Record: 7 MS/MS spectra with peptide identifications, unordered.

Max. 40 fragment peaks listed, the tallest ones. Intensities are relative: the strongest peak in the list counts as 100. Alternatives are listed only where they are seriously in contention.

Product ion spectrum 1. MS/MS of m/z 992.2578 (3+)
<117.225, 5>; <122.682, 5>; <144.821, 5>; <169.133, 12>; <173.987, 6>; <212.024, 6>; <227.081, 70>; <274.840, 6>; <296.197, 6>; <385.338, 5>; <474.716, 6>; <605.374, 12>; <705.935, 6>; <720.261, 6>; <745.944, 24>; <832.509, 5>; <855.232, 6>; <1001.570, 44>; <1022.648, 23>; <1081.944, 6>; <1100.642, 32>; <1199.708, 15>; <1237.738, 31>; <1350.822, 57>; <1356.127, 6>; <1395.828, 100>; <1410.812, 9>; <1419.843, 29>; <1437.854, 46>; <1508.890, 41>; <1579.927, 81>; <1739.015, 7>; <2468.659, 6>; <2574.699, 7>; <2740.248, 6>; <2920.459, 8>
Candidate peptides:
#1 [TMTpro]-VK[TMTpro]TDGSAIGAAPVVVGQTLVVQTR: probable, 90%
Theoretical neutral mass: 2973.7472 Da
Explained intensity: 56%
Measured neutral mass: 2973.752 Da
Residues the ladder does not order: V1-G9, P12-V13, G16-R24
Peak assignments:
<117.225, 5> [unknown]; <122.682, 5> [unknown]; <144.821, 5> [unknown]; <169.133, 12> [unknown]; <173.987, 6> [unknown]; <212.024, 6> [unknown]; <227.081, 70> [unknown]; <274.840, 6> [unknown]; <296.197, 6> [int(PVV)]; <385.338, 5> [unknown]; <474.716, 6> [unknown]; <605.374, 12> [unknown]; <705.935, 6> [unknown]; <720.261, 6> [unknown]; <745.944, 24> [b10-H2O++]; <832.509, 5> [unknown]; <855.232, 6> [unknown]; <1001.570, 44> [y9+]; <1022.648, 23> [unknown]; <1081.944, 6> [unknown]; <1100.642, 32> [y10+]; <1199.708, 15> [y11+]; <1237.738, 31> [unknown]; <1350.822, 57> [unknown]; <1356.127, 6> [unknown]; <1395.828, 100> [y13+]; <1410.812, 9> [unknown]; <1419.843, 29> [b9-H2O+]; <1437.854, 46> [b9+]; <1508.890, 41> [b10+]; <1579.927, 81> [b11+]; <1739.015, 7> [unknown]; <2468.659, 6> [unknown]; <2574.699, 7> [unknown]; <2740.248, 6> [unknown]; <2920.459, 8> [unknown]

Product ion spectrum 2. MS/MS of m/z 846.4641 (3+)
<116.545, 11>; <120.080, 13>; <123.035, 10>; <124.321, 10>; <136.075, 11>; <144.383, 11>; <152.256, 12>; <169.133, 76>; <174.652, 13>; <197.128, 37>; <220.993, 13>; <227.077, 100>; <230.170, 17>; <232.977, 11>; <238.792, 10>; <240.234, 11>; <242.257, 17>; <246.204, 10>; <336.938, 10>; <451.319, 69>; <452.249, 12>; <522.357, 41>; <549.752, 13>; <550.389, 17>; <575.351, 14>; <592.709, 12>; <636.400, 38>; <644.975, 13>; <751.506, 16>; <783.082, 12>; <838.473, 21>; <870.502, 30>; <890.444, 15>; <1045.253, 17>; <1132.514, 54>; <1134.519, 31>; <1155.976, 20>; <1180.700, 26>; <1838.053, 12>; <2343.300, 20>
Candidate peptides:
#1 [TMTpro]-M[Oxidation]FSTTEDLLPVISFNAK[TMTpro]: probable, 90%
Theoretical neutral mass: 2536.3744 Da
Explained intensity: 28%
Measured neutral mass: 2536.370 Da
Residues the ladder does not order: F2-D7, L8-I12, S13-F14
Peak assignments:
<116.545, 11> [unknown]; <120.080, 13> [F immonium]; <123.035, 10> [unknown]; <124.321, 10> [unknown]; <136.075, 11> [unknown]; <144.383, 11> [unknown]; <152.256, 12> [unknown]; <169.133, 76> [unknown]; <174.652, 13> [unknown]; <197.128, 37> [unknown]; <220.993, 13> [unknown]; <227.077, 100> [unknown]; <230.170, 17> [unknown]; <232.977, 11> [unknown]; <238.792, 10> [unknown]; <240.234, 11> [unknown]; <242.257, 17> [unknown]; <246.204, 10> [unknown]; <336.938, 10> [unknown]; <451.319, 69> [y1+]; <452.249, 12> [b1+]; <522.357, 41> [y2+]; <549.752, 13> [unknown]; <550.389, 17> [unknown]; <575.351, 14> [unknown]; <592.709, 12> [unknown]; <636.400, 38> [y3+]; <644.975, 13> [unknown]; <751.506, 16> [unknown]; <783.082, 12> [unknown]; <838.473, 21> [unknown]; <870.502, 30> [y5+]; <890.444, 15> [unknown]; <1045.253, 17> [unknown]; <1132.514, 54> [b7+]; <1134.519, 31> [unknown]; <1155.976, 20> [unknown]; <1180.700, 26> [unknown]; <1838.053, 12> [unknown]; <2343.300, 20> [unknown]

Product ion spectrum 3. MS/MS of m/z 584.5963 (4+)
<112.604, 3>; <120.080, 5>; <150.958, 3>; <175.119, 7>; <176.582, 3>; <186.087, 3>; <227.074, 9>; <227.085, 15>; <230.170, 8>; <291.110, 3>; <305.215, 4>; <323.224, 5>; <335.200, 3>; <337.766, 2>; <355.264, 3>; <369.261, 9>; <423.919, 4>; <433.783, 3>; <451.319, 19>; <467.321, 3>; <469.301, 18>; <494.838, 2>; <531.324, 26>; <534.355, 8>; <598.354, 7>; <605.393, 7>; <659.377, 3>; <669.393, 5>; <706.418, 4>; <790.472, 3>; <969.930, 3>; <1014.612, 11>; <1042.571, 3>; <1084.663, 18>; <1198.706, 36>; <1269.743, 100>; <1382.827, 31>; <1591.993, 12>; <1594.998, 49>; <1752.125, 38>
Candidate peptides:
#1 [TMTpro]-EK[TMTpro]AFNALVGQAM[Oxidation]K[TMTpro]: secure, 99%
Theoretical neutral mass: 2334.3551 Da
Explained intensity: 54%
Measured neutral mass: 2334.356 Da
Residues the ladder does not order: E1-K2, V8-Q10
Peak assignments:
<112.604, 3> [unknown]; <120.080, 5> [F immonium]; <150.958, 3> [unknown]; <175.119, 7> [unknown]; <176.582, 3> [unknown]; <186.087, 3> [int(NA)]; <227.074, 9> [unknown]; <227.085, 15> [unknown]; <230.170, 8> [unknown]; <291.110, 3> [unknown]; <305.215, 4> [tag ion]; <323.224, 5> [unknown]; <335.200, 3> [y3++]; <337.766, 2> [unknown]; <355.264, 3> [unknown]; <369.261, 9> [unknown]; <423.919, 4> [unknown]; <433.783, 3> [b2++]; <451.319, 19> [y1+]; <467.321, 3> [unknown]; <469.301, 18> [b3++]; <494.838, 2> [unknown]; <531.324, 26> [unknown]; <534.355, 8> [y2-CH4SO+]; <598.354, 7> [y2+]; <605.393, 7> [y3-CH4SO+]; <659.377, 3> [unknown]; <669.393, 5> [y3+]; <706.418, 4> [unknown]; <790.472, 3> [y5-CH4SO+]; <969.930, 3> [unknown]; <1014.612, 11> [unknown]; <1042.571, 3> [unknown]; <1084.663, 18> [b4+]; <1198.706, 36> [b5+]; <1269.743, 100> [b6+]; <1382.827, 31> [b7+]; <1591.993, 12> [unknown]; <1594.998, 49> [unknown]; <1752.125, 38> [unknown]

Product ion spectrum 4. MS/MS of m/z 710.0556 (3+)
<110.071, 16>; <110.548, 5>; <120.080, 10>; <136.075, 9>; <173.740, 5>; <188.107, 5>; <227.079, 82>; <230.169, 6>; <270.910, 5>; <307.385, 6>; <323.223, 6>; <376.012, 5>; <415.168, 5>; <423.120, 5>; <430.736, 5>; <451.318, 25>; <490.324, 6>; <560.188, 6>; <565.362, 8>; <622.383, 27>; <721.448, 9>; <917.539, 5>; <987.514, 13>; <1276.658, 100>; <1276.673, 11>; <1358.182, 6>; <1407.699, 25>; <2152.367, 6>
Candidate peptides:
#1 [TMTpro]-RGIVQGMDDMVGGGK[TMTpro]: probable, 90%
Theoretical neutral mass: 2127.1426 Da
Explained intensity: 46%
Measured neutral mass: 2127.145 Da
Residues the ladder does not order: R1-D9
Peak assignments:
<110.071, 16> [unknown]; <110.548, 5> [unknown]; <120.080, 10> [unknown]; <136.075, 9> [unknown]; <173.740, 5> [unknown]; <188.107, 5> [unknown]; <227.079, 82> [unknown]; <230.169, 6> [unknown]; <270.910, 5> [unknown]; <307.385, 6> [unknown]; <323.223, 6> [unknown]; <376.012, 5> [unknown]; <415.168, 5> [unknown]; <423.120, 5> [unknown]; <430.736, 5> [unknown]; <451.318, 25> [y1+]; <490.324, 6> [unknown]; <560.188, 6> [unknown]; <565.362, 8> [y3+]; <622.383, 27> [y4+]; <721.448, 9> [y5+]; <917.539, 5> [unknown]; <987.514, 13> [unknown]; <1276.658, 100> [b9+]; <1276.673, 11> [unknown]; <1358.182, 6> [unknown]; <1407.699, 25> [b10+]; <2152.367, 6> [unknown]

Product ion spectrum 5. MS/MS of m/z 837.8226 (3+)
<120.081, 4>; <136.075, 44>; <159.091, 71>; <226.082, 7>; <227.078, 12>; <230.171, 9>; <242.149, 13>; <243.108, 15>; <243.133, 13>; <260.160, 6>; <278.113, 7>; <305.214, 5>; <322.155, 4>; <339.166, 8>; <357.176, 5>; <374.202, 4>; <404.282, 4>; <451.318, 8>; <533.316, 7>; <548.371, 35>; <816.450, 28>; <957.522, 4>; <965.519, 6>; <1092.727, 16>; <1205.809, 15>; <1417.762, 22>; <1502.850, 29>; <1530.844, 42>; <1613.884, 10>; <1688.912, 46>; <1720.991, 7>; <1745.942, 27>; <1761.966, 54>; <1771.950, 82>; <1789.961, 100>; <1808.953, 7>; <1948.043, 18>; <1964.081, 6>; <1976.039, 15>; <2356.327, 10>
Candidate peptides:
#1 [TMTpro]-IK[TMTpro]LELVGEDDAGDPK[TMTpro]: probable, 90%
Theoretical neutral mass: 2510.4414 Da
Explained intensity: 11%
Measured neutral mass: 2510.446 Da
Residues the ladder does not order: I1-E4, V6-D10, A11-D13
Peak assignments:
<120.081, 4> [unknown]; <136.075, 44> [unknown]; <159.091, 71> [unknown]; <226.082, 7> [unknown]; <227.078, 12> [unknown]; <230.171, 9> [unknown]; <242.149, 13> [unknown]; <243.108, 15> [unknown]; <243.133, 13> [unknown]; <260.160, 6> [unknown]; <278.113, 7> [unknown]; <305.214, 5> [tag ion]; <322.155, 4> [unknown]; <339.166, 8> [unknown]; <357.176, 5> [unknown]; <374.202, 4> [unknown]; <404.282, 4> [unknown]; <451.318, 8> [y1+]; <533.316, 7> [unknown]; <548.371, 35> [y2+]; <816.450, 28> [unknown]; <957.522, 4> [unknown]; <965.519, 6> [unknown]; <1092.727, 16> [b4+]; <1205.809, 15> [b5+]; <1417.762, 22> [unknown]; <1502.850, 29> [unknown]; <1530.844, 42> [unknown]; <1613.884, 10> [unknown]; <1688.912, 46> [unknown]; <1720.991, 7> [b10+]; <1745.942, 27> [unknown]; <1761.966, 54> [unknown]; <1771.950, 82> [unknown]; <1789.961, 100> [unknown]; <1808.953, 7> [unknown]; <1948.043, 18> [unknown]; <1964.081, 6> [b13+]; <1976.039, 15> [unknown]; <2356.327, 10> [unknown]

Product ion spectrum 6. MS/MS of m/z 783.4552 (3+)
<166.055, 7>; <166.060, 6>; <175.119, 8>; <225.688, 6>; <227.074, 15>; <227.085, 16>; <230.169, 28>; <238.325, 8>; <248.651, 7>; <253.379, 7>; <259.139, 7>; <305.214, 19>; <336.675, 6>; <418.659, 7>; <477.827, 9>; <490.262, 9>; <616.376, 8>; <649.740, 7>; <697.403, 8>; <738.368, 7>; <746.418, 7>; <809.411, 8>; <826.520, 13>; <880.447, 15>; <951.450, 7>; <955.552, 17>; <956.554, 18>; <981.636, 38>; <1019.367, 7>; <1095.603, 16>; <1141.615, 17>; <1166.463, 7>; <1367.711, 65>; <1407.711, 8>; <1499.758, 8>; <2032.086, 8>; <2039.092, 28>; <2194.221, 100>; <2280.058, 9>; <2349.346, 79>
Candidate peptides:
#1 [TMTpro]-LK[TMTpro]MPEGEPIEAGIVTR: probable, 90%
Theoretical neutral mass: 2347.3430 Da
Explained intensity: 31%
Measured neutral mass: 2347.344 Da
Residues the ladder does not order: L1-M3, P4-E5, G6-E7, P8-E10, A11-T15
Peak assignments:
<166.055, 7> [unknown]; <166.060, 6> [unknown]; <175.119, 8> [y1+]; <225.688, 6> [unknown]; <227.074, 15> [unknown]; <227.085, 16> [unknown]; <230.169, 28> [unknown]; <238.325, 8> [unknown]; <248.651, 7> [unknown]; <253.379, 7> [unknown]; <259.139, 7> [y2-NH3+]; <305.214, 19> [tag ion]; <336.675, 6> [unknown]; <418.659, 7> [unknown]; <477.827, 9> [unknown]; <490.262, 9> [unknown]; <616.376, 8> [y6+]; <649.740, 7> [unknown]; <697.403, 8> [b7++]; <738.368, 7> [unknown]; <746.418, 7> [unknown]; <809.411, 8> [unknown]; <826.520, 13> [unknown]; <880.447, 15> [unknown]; <951.450, 7> [unknown]; <955.552, 17> [y9+]; <956.554, 18> [y9+ iso1]; <981.636, 38> [b3+]; <1019.367, 7> [unknown]; <1095.603, 16> [unknown]; <1141.615, 17> [y11+]; <1166.463, 7> [unknown]; <1367.711, 65> [y13+]; <1407.711, 8> [unknown]; <1499.758, 8> [unknown]; <2032.086, 8> [unknown]; <2039.092, 28> [unknown]; <2194.221, 100> [unknown]; <2280.058, 9> [unknown]; <2349.346, 79> [unknown]

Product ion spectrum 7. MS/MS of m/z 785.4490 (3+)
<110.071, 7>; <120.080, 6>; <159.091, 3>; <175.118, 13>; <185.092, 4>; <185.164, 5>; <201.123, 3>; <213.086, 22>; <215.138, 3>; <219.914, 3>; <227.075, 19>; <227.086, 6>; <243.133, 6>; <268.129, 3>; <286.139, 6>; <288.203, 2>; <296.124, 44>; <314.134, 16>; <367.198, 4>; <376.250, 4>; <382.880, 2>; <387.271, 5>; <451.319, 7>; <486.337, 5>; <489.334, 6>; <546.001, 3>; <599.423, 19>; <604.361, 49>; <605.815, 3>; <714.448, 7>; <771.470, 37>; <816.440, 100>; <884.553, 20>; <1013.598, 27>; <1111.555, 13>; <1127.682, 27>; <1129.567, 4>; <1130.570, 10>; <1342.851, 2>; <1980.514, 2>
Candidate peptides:
#1 [TMTpro]-ALDPDPDTVLELGDIVVLR: probable, 90%
Theoretical neutral mass: 2353.3065 Da
Explained intensity: 79%
Measured neutral mass: 2353.325 Da
Residues the ladder does not order: P4-D5, P6-T8, V9-L10
Peak assignments:
<110.071, 7> [unknown]; <120.080, 6> [unknown]; <159.091, 3> [unknown]; <175.118, 13> [y1+]; <185.092, 4> [int(DP-CO)]; <185.164, 5> [unknown]; <201.123, 3> [int(TV)]; <213.086, 22> [int(DP)]; <215.138, 3> [int(LE-CO)]; <219.914, 3> [unknown]; <227.075, 19> [unknown]; <227.086, 6> [unknown]; <243.133, 6> [int(LE)]; <268.129, 3> [unknown]; <286.139, 6> [int(LGD)]; <288.203, 2> [y2+]; <296.124, 44> [int(PDT-H2O)]; <314.134, 16> [int(PDT)]; <367.198, 4> [unknown]; <376.250, 4> [b1+]; <382.880, 2> [unknown]; <387.271, 5> [y3+]; <451.319, 7> [unknown]; <486.337, 5> [y4+]; <489.334, 6> [b2+]; <546.001, 3> [unknown]; <599.423, 19> [y5+]; <604.361, 49> [b3+]; <605.815, 3> [unknown]; <714.448, 7> [y6+]; <771.470, 37> [y7+]; <816.440, 100> [b5+]; <884.553, 20> [y8+]; <1013.598, 27> [y9+]; <1111.555, 13> [b8-H2O+]; <1127.682, 27> [unknown]; <1129.567, 4> [b8+]; <1130.570, 10> [unknown]; <1342.851, 2> [unknown]; <1980.514, 2> [unknown]

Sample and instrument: Proteins were subjected to digestion with trypsin. Acquisition instrument: Orbitrap Exploris 480. The software merged each recognised isotope cluster into one peak at charge 1.